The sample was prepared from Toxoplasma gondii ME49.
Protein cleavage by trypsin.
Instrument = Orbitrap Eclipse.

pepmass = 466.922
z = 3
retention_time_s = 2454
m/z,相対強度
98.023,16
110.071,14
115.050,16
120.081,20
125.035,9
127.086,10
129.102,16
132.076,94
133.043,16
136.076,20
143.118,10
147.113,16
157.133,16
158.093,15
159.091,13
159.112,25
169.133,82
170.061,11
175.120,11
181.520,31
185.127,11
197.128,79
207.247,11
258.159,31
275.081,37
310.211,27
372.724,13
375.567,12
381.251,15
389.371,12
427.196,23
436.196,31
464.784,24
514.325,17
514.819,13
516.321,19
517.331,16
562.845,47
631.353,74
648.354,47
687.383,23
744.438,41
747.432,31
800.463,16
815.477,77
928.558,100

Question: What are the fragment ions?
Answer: y1 147.113, y4 516.321, y5 631.353, y6 744.438, y6++ 372.724, y7 815.477, y8 928.558, y8++ 464.784, y9++ 514.325, y10++ 562.845, y10+++ 375.567, b2 275.081, y1-H2O 129.102, int(PVL) 310.211, int(PVLA) 381.251, immonium C(cam) 133.043

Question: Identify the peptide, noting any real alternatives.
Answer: NC(cam)PVLAIDNVRK (confident, 99%)